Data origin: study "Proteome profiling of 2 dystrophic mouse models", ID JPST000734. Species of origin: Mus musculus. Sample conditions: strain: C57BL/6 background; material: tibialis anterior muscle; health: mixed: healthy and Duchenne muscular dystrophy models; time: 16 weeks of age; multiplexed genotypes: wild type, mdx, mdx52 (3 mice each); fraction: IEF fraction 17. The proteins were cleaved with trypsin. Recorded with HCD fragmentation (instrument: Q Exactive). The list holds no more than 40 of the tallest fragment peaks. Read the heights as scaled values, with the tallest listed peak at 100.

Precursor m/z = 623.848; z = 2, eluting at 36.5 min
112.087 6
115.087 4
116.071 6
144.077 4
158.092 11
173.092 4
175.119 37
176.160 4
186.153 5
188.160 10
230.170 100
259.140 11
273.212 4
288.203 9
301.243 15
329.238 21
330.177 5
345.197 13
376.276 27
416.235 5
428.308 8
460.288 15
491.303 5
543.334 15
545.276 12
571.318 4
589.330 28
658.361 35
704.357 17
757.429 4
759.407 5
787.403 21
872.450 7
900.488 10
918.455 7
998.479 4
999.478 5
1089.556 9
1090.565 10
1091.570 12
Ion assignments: 175.119 is y1+ +R; 460.288 is y4+ +LAT; 589.330 is y5+ +E; 704.357 is y6+ +D; 918.455 is y8+ +VD; 329.238 is b1+ +[TMT6plex]-V; 428.308 is b2+ +V; 543.334 is b3+ +D; 658.361 is b4+ +D; 787.403 is b5+ +E; 900.488 is b6+ +L; 158.092 is y1-NH3+; 259.140 is y2-NH3+; 330.177 is y3-NH3+; 571.318 is y5-H2O+; 301.243 is a1+; 759.407 is a5+; 173.092 is int. AT; 112.087 is imm. R-NH3; 230.170 is tag ion
Matches:
1) [TMT6plex]-VVDDELATR, very high
PTMs: a TMT 6/10/11-plex tag on the N-terminus
Elemental formula: C50[13C]4H92N13[15N]O19
Calculated mass: 1245.6768 Da
Share of listed intensity explained: 71%
Cleavages seen: 7 of 8
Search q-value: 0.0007
Source protein: Pyruvate dehydrogenase protein X component, mitochondrial (Pdhx, Q8BKZ9)
Position in protein: 477-485
Species: Mus musculus
Residues the ladder does not order: A7-T8